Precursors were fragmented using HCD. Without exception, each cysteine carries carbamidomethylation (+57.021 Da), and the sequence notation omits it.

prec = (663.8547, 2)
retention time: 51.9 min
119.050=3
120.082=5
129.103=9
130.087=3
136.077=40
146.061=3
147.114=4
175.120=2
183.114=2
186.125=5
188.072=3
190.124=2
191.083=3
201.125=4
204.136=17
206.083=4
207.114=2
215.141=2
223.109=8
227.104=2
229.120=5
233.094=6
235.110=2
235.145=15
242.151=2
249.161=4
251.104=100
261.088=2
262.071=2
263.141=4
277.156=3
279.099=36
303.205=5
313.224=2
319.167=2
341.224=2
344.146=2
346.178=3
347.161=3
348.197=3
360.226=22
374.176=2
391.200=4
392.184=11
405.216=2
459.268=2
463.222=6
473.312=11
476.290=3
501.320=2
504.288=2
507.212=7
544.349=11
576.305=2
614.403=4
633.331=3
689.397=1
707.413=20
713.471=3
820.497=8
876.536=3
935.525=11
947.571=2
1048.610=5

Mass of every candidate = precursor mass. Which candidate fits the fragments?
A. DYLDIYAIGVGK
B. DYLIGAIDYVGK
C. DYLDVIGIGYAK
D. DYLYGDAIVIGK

It is A, DYLDIYAIGVGK.

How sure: 99%
Matched peaks: 251.104 (a(2)), 136.077 (immonium Y), 279.099 (b(2)), 360.226 (y(4)), 707.413 (y(7)), 204.136 (y(2)), 473.312 (y(5)), 935.525 (y(9)), 544.349 (y(6)), 392.184 (b(3)), 129.103 (y(1)-H2O), 820.497 (y(8)), 507.212 (b(4)), 463.222 (internal DIYA), 303.205 (y(3)), 186.125 (y(2)-H2O), 229.120 (internal LD), 1048.610 (y(10)), 249.161 (internal YL-CO), 201.125 (internal LD-CO), 147.114 (y(1)), 277.156 (internal YL), 130.087 (y(1)-NH3), 242.151 (internal AIG), 374.176 (b(3)-H2O), 405.216 (internal YAIG), 235.110 (internal YA), 261.088 (b(2)-H2O), 207.114 (internal YA-CO)